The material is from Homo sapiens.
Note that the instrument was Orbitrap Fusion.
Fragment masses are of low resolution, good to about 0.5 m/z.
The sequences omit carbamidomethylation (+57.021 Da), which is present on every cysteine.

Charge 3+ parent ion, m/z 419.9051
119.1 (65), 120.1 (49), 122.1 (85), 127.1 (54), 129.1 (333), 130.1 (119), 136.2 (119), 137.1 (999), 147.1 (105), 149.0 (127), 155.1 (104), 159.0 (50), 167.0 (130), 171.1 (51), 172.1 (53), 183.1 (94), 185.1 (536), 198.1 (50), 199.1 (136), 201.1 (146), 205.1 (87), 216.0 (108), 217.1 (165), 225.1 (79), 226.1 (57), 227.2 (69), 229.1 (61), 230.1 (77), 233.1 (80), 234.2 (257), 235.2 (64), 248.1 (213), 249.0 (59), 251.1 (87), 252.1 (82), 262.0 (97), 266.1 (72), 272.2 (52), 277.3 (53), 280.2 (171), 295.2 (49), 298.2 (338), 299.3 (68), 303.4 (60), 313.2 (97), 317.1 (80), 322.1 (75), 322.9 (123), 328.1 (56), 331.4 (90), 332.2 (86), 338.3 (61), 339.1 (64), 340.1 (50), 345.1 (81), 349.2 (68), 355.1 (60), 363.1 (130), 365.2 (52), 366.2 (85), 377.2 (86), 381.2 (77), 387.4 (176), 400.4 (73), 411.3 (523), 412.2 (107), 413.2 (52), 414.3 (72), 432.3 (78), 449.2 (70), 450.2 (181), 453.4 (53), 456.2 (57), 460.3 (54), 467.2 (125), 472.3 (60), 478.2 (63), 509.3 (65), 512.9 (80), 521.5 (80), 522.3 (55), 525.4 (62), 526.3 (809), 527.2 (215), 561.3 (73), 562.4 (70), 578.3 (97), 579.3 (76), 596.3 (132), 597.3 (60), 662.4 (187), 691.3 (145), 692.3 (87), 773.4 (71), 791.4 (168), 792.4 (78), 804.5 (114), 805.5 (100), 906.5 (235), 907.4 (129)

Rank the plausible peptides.
TNK[Label:13C(6)15N(2)]DEK[Label:13C(6)15N(2)]DILR[Label:13C(6)15N(4)]
Estimated confidence: near certain, 99%

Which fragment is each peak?
y1 (185.1) | b2-H2O (198.1) | b2 (216.0) | b4 2+ (234.2) | y2 (298.2) | y3 (411.3) | y3 13C (412.2) | b4-H2O (449.2) | b4-NH3 (450.2) | b4 (467.2) | y4-NH3 (509.3) | y4 (526.3) | y4 13C (527.2) | b5 (596.3) | b5 13C (597.3) | y5 (662.4) | y6 (791.4) | y6 13C (792.4) | y7 (906.5) | y7 13C (907.4)

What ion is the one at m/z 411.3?
That peak, m/z 411.3, is y3: the last 3 residues (ILR), charge 1+.

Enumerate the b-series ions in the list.
b2, b4 and b5.

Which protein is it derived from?
28S rRNA (cytosine(4447)-C(5))-methyltransferase (NOP2, P46087), residues 477 to 486.